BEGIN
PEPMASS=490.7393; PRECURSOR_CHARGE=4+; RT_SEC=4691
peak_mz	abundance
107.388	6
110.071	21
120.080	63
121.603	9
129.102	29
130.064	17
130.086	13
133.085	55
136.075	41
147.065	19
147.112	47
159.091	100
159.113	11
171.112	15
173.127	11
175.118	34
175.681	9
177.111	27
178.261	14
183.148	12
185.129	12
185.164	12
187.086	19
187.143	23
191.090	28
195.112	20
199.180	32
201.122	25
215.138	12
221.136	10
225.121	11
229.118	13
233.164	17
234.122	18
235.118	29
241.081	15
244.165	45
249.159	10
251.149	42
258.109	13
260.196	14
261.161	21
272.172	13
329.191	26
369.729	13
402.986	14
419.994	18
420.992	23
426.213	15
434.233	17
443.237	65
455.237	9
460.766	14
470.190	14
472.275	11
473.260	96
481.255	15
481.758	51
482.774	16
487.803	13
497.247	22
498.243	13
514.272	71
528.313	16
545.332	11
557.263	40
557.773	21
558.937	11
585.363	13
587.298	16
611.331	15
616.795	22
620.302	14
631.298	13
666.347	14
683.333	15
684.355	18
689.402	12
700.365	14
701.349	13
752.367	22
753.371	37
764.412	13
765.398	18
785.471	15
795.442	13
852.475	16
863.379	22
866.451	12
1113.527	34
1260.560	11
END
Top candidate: LHPHWQAEGGFWANGPR
Confidence: secure
Next best: -
Formula: C91H122N28O22
Calculated monoisotopic mass: 1958.9288 Da
Precursor error: -0.4 ppm
Backbone bonds with an ion: 8 of 16
Precursor neutral mass: 1958.928 Da
Residues whose order the peaks leave open: L1-H2, P3-G10
Annotated peaks: 110.071 [H immonium], 120.080 [F immonium], 159.091 [W immonium], 175.118 [y1], 251.149 [b2], 258.109 [AEG internal], 272.172 [y2], 329.191 [y3], 426.213 [y4-17], 443.237 [y4], 497.247 [y5-17], 514.272 [y5], 557.263 [b10^2], 683.333 [y6-17], 700.365 [y6], 1113.527 [b10]

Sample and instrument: Proteolysis: trypsin. Fragmentation by HCD.